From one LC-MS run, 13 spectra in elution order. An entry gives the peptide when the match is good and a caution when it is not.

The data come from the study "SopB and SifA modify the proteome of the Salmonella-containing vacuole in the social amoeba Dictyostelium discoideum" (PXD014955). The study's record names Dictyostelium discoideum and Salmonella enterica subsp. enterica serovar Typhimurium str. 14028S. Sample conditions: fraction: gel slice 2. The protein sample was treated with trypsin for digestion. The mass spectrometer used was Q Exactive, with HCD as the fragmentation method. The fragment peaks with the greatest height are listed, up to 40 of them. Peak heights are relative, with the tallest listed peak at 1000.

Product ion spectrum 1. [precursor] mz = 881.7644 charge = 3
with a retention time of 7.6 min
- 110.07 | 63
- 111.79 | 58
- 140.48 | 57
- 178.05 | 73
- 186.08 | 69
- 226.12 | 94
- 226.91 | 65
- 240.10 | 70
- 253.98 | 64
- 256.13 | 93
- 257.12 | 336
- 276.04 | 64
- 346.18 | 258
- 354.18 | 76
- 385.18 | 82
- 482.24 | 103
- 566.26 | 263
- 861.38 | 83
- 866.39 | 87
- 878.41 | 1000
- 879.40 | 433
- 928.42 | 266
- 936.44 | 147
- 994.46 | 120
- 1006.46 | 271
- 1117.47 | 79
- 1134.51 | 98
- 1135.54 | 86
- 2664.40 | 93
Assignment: VSSLQQQPQQQQQQQPSQGYGNR via the M+1 peak, probable
Modifications: none
Calculated mass: 2641.2593 Da
Explained intensity: 72%
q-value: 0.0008
Interpreted peaks: 878.41 -> y8; 879.40 -> y15-NH3++; 257.12 -> internal QQ; 1006.46 -> y9; 566.26 -> y5; 346.18 -> y3; 936.44 -> y16++; 482.24 -> internal QQQP; 1134.51 -> y10; 226.12 -> internal QP; 256.13 -> b3-H2O; 861.38 -> y8-NH3; 1117.47 -> y10-NH3; 354.18 -> internal QQP

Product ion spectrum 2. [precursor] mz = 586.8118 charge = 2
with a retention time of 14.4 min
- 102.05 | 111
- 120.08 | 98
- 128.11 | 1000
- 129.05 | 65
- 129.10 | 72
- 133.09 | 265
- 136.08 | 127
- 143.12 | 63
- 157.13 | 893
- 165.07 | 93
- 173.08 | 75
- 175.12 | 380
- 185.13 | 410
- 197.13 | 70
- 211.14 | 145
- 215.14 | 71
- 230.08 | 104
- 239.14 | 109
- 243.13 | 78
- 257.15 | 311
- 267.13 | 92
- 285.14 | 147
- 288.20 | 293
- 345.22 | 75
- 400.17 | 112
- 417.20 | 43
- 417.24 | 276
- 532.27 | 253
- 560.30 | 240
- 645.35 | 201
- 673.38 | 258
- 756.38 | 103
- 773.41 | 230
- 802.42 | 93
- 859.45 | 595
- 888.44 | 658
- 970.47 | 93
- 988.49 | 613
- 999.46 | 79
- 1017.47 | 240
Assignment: ALEGELE[Methyl]ELR, probable
Modifications: methylation on E7
Calculated mass: 1171.6085 Da
Explained intensity: 52%
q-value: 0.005
Interpreted peaks: 157.13 -> a2; 988.49 -> y8; 859.45 -> y7; 185.13 -> b2; 175.12 -> y1; 257.15 -> internal LE[Methyl]; 288.20 -> y2; 417.24 -> y3; 673.38 -> y5; 560.30 -> y4; 102.05 -> imm. E; 239.14 -> internal LE[Methyl]-H2O; 756.38 -> b7; 802.42 -> y6; 243.13 -> internal LE; 215.14 -> internal LE-CO

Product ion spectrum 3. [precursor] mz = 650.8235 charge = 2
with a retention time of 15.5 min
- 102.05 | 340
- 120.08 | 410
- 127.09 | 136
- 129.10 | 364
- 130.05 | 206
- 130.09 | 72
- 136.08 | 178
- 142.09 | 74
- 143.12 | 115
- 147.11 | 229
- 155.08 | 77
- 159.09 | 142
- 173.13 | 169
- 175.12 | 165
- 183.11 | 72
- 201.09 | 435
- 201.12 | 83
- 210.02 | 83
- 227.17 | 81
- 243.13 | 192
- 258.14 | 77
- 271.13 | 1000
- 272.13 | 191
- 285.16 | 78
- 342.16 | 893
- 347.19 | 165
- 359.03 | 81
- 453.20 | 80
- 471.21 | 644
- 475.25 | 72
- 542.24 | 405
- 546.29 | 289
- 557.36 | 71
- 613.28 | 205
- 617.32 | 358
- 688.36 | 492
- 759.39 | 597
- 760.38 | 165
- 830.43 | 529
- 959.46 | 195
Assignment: [Formyl]-LEAEAAAAAQAEK, probable
Modifications: formylation on the N-terminus
Calculated mass: 1299.6307 Da
Explained intensity: 74%
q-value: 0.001
Interpreted peaks: 271.13 -> b2; 342.16 -> b3; 471.21 -> b4; 759.39 -> y8; 830.43 -> y9; 688.36 -> y7; 201.09 -> internal EA; 542.24 -> b5; 129.10 -> y1-H2O; 617.32 -> y6; 102.05 -> imm. E; 546.29 -> y5; 147.11 -> y1; 613.28 -> b6; 243.13 -> a2; 347.19 -> y3; 453.20 -> b4-H2O; 285.16 -> internal AAAA; 258.14 -> y2-H2O; 142.09 -> b1; 130.09 -> y1-NH3; 475.25 -> y4

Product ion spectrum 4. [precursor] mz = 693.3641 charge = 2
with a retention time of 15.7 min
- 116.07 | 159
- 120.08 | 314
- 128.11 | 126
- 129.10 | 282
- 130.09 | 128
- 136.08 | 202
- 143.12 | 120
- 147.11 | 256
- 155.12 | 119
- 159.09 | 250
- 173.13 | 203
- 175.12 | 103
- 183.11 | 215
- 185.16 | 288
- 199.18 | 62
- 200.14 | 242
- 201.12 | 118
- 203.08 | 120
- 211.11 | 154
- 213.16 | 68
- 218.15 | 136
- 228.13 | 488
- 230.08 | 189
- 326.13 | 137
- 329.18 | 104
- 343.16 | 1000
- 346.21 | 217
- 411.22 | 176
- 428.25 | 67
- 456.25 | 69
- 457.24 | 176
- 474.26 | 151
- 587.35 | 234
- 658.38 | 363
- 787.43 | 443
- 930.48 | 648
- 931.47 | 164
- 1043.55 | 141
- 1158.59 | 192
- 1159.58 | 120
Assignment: LNDLE[Methyl]EALQQAK, probable
Modifications: methylation on E5
Calculated mass: 1384.7198 Da
Explained intensity: 68%
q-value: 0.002
Interpreted peaks: 343.16 -> b3; 930.48 -> y8; 228.13 -> b2; 787.43 -> y7; 658.38 -> y6; 129.10 -> y1-H2O; 147.11 -> y1; 200.14 -> a2; 587.35 -> y5; 346.21 -> y3; 1158.59 -> y10; 230.08 -> internal ND; 457.24 -> y4-NH3; 211.11 -> b2-NH3; 474.26 -> y4; 1043.55 -> y9; 326.13 -> b3-NH3; 218.15 -> y2; 130.09 -> y1-NH3; 201.12 -> y2-NH3; 329.18 -> y3-NH3; 456.25 -> b4; 428.25 -> a4

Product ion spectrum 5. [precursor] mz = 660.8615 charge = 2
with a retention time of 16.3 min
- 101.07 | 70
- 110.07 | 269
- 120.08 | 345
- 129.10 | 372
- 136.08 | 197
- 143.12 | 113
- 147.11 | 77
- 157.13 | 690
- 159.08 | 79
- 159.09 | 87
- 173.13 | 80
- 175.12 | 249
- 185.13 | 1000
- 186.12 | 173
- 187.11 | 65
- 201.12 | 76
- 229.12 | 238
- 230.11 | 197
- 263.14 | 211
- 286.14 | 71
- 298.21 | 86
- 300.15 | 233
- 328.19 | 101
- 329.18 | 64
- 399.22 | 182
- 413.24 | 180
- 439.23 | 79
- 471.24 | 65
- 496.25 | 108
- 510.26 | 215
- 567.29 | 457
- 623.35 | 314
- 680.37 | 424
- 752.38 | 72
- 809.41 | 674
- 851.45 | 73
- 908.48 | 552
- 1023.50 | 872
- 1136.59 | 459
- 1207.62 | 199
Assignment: LALDVE[Carbamidomethyl]IATYR, favoured
Interpreted peaks: 185.13 -> b2; 1023.50 -> y8; 157.13 -> a2; 809.41 -> y6; 908.48 -> y7; 1136.59 -> y9; 680.37 -> b6-H2O; 623.35 -> y5; 175.12 -> y1; 229.12 -> internal LD; 300.15 -> internal E[Carbamidomethyl]I; 510.26 -> y4; 1207.62 -> y10; 136.08 -> imm. Y; 399.22 -> internal VE[Carbamidomethyl]I; 413.24 -> b4; 328.19 -> internal LDV; 298.21 -> b3; 439.23 -> y3; 201.12 -> internal LD-CO; 286.14 -> internal VE[Carbamidomethyl]

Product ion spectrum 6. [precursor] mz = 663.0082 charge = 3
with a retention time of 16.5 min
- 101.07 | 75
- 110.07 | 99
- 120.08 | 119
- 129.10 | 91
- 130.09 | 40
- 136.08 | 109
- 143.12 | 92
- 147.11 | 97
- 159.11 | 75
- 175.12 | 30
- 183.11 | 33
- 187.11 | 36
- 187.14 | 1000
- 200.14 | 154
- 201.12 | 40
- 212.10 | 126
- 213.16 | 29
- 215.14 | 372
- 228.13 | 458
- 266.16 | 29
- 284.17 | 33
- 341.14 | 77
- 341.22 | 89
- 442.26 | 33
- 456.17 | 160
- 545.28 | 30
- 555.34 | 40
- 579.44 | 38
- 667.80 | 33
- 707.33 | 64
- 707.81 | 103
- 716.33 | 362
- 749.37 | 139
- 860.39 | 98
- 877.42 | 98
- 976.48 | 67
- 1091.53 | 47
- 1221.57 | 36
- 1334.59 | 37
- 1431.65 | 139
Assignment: TIINIPNEDVQGFNFHK via the M+1 peak, secure
Modifications: none
Calculated mass: 1985.0007 Da
Explained intensity: 84%
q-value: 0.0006
Interpreted peaks: 187.14 -> a2; 228.13 -> internal IN; 215.14 -> b2; 716.33 -> y12++; 456.17 -> internal PNED; 200.14 -> internal IN-CO; 1431.65 -> y12; 749.37 -> y6; 212.10 -> internal PN; 120.08 -> imm. F; 707.81 -> y12-NH3++; 110.07 -> imm. H; 877.42 -> y7; 147.11 -> y1; 129.10 -> y1-H2O; 341.22 -> internal IIN; 341.14 -> internal PNE; 101.07 -> imm. Q; 707.33 -> y12-H2O++; 555.34 -> b5; 130.09 -> y1-NH3; 442.26 -> b4; 667.80 -> y11++; 284.17 -> y2; 545.28 -> y4; 266.16 -> y2-H2O

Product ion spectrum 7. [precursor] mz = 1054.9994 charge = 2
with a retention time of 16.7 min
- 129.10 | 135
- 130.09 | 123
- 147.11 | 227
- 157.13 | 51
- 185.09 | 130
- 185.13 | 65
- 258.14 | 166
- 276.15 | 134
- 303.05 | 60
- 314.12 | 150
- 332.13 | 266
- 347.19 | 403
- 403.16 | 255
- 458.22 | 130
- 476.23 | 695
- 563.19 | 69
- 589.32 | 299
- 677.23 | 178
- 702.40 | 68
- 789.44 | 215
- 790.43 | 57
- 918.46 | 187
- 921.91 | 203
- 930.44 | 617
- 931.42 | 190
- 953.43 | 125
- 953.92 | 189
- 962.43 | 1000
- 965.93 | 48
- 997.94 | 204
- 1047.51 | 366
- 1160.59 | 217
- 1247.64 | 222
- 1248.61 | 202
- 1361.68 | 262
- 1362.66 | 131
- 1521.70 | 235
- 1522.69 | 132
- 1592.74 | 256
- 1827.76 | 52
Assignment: IAPSM[Oxidation]AC[Carbamidomethyl]NSLEESLIEAEK via the M+1 peak, secure
Modifications: oxidation on M5 and carbamidomethylation on C7
Calculated mass: 2106.9813 Da
Explained intensity: 88%
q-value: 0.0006
Interpreted peaks: 962.43 -> y17++; 476.23 -> y4; 930.44 -> y17-CH4SO++; 347.19 -> y3; 1047.51 -> y9; 589.32 -> y5; 332.13 -> internal PSM[Oxidation]; 1361.68 -> y12; 1592.74 -> y14; 403.16 -> internal APSM[Oxidation]; 1521.70 -> y13; 147.11 -> y1; 1247.64 -> y11; 1160.59 -> y10; 789.44 -> y7; 997.94 -> y18++; 953.92 -> y17-NH3++; 918.46 -> y8; 677.23 -> internal PSM[Oxidation]AC[Carbamidomethyl]N; 258.14 -> y2-H2O; 314.12 -> internal PSM[Oxidation]-H2O; 129.10 -> y1-H2O; 276.15 -> y2; 458.22 -> y4-H2O; 185.09 -> internal PS; 953.43 -> y17-H2O++; 130.09 -> y1-NH3; 563.19 -> internal PSM[Oxidation]AC[Carbamidomethyl]; 702.40 -> y6; 185.13 -> b2; 157.13 -> a2

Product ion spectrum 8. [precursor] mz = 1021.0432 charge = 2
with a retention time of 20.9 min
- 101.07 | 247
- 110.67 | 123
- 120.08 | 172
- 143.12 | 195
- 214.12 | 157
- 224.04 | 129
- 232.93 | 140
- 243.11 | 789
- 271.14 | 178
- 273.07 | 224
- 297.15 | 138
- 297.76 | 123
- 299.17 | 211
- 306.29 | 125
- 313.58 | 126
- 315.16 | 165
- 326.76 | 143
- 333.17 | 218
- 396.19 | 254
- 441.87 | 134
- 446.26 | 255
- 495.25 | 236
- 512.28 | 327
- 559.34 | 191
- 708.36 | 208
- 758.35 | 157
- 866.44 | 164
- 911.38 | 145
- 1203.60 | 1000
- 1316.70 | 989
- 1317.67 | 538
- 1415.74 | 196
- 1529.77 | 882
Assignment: GIQNVNVLSEDEALLLS[Formyl]AK, uncertain
Interpreted peaks: 1203.60 -> y11; 1316.70 -> y12; 1529.77 -> y14; 243.11 -> internal QN; 512.28 -> b5; 446.26 -> y4; 396.19 -> b4-NH3; 101.07 -> imm. Q; 495.25 -> b5-NH3; 333.17 -> y3; 299.17 -> b3; 708.36 -> b7-NH3; 1415.74 -> y13; 143.12 -> a2; 559.34 -> y5; 315.16 -> y3-H2O; 214.12 -> internal NV

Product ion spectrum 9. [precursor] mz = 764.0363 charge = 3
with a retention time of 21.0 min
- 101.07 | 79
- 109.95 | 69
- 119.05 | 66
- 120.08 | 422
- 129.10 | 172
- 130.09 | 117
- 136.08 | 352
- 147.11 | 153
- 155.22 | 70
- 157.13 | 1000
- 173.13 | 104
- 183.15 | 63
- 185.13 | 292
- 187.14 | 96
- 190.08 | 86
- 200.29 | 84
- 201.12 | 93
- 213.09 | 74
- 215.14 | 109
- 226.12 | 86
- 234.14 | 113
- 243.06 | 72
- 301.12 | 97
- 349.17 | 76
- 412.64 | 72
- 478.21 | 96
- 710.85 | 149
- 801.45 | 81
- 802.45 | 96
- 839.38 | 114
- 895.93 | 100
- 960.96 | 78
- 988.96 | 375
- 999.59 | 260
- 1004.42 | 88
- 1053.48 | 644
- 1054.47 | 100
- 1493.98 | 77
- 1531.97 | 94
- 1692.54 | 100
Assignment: ALEGELEELRETVE[Methyl]EAEDSK, outside chance; alternatively ALEGELEELRETVEE[Methyl]AEDSK, outside chance; alternatively ALEGELEE[Methyl]LRETVEEAEDSK, outside chance; alternatively ALEGELEELRE[Methyl]TVEEAEDSK, outside chance
The doubt is over which residue is modified.
Interpreted peaks (first sequence): 157.13 -> a2; 1053.48 -> y18++; 988.96 -> y17++; 185.13 -> b2; 129.10 -> y1-H2O; 147.11 -> y1; 130.09 -> y1-NH3; 839.38 -> y14++; 234.14 -> y2; 173.13 -> internal TV-CO; 895.93 -> y15++; 478.21 -> y4; 201.12 -> internal TV; 1004.42 -> y9-NH3; 349.17 -> y3

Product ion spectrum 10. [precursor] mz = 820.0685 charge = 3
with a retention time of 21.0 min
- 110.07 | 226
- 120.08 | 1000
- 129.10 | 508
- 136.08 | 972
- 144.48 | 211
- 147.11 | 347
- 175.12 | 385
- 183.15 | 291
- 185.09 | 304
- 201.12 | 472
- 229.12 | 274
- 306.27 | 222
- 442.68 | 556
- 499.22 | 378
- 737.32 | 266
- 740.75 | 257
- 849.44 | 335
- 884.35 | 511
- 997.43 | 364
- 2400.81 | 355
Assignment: [Formyl]-HSQVEQM[Oxidation]IVESSPILEAFGNAK, outside chance; alternatively HS[Formyl]QVEQM[Oxidation]IVESSPILEAFGNAK, outside chance
The doubt is over which residue is modified.
Interpreted peaks (first sequence): 120.08 -> imm. F; 442.68 -> b7++; 884.35 -> b7; 129.10 -> y1-H2O; 201.12 -> y2-NH3; 499.22 -> b8++; 997.43 -> b8; 147.11 -> y1; 849.44 -> y8; 185.09 -> internal SP; 229.12 -> internal VE; 737.32 -> b6; 110.07 -> imm. H

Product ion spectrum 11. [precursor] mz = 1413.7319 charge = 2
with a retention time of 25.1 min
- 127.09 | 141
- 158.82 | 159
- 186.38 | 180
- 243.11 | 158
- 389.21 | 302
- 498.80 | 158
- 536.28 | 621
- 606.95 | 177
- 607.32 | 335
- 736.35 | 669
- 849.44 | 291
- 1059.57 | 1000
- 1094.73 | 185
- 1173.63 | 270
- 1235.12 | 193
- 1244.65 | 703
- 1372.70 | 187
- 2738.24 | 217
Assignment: NQANGSGVLEQQILQANPILEAFGNAK via the M+2 peak, uncertain; alternatively NQAN[Deamidated]GSGVLEQQILQANPILEAFGNAK via the M+1 peak, outside chance
Either deamidation, or the instrument picked a heavier isotope.
Interpreted peaks (first sequence): 1059.57 -> y10; 1244.65 -> y12; 736.35 -> y7; 536.28 -> y5; 607.32 -> y6; 389.21 -> y4; 849.44 -> y8; 1173.63 -> y11; 1372.70 -> y13; 243.11 -> b2

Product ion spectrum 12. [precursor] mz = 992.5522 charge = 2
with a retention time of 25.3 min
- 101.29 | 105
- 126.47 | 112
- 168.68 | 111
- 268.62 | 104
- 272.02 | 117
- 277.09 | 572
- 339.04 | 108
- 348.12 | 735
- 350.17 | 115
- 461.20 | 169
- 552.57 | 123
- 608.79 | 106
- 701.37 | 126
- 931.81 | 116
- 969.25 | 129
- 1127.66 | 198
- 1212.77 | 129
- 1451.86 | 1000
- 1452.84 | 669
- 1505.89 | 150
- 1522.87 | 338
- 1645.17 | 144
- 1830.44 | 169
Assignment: M[Oxidation]EAIAPNLTILVGEIVGAR via the M+1 peak, probable
Modifications: oxidation on M1
Calculated mass: 1982.0870 Da
Explained intensity: 56%
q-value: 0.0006
Interpreted peaks: 1451.86 -> y14; 348.12 -> b3; 277.09 -> b2; 1522.87 -> y15; 1127.66 -> y11; 461.20 -> b4; 1505.89 -> y15-NH3

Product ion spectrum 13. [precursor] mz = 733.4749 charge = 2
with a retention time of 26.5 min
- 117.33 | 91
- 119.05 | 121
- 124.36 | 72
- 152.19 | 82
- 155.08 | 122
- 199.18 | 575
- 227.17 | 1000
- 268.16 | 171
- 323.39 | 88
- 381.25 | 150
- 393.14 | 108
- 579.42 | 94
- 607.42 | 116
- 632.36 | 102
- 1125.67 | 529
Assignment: LLIPGILLLLGDSK via the M+1 peak, uncertain
Interpreted peaks: 227.17 -> b2; 199.18 -> a2; 1125.67 -> y11; 268.16 -> internal IPG; 381.25 -> internal LIPG; 155.08 -> internal PG; 607.42 -> b6; 632.36 -> y6; 579.42 -> a6